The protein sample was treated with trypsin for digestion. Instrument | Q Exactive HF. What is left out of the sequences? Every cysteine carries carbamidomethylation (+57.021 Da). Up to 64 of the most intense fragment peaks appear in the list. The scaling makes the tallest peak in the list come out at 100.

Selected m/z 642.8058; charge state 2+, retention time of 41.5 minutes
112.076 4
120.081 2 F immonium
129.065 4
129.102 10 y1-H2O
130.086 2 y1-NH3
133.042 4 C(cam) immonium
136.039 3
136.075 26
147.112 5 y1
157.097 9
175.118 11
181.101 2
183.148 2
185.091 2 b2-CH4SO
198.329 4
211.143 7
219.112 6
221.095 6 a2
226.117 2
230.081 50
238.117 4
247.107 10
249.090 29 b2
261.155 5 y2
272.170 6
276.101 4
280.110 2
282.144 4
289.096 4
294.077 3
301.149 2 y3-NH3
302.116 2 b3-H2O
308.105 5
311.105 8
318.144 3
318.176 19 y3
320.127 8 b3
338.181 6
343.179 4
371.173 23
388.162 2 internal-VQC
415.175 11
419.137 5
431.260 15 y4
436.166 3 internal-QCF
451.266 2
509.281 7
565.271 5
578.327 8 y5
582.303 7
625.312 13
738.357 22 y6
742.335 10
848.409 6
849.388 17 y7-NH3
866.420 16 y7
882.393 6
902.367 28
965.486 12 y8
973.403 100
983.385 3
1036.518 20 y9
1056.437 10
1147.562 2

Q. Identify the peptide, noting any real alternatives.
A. M[Oxidation]TAVQCFIGNK (prob. 99%)

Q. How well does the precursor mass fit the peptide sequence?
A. Error in ppm: -2.5 (calculated m/z 642.8074).

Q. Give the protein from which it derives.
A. Calcium-transporting ATPase (A0A5K4F3X6), residues 472 to 482 (shared; other genes: 2).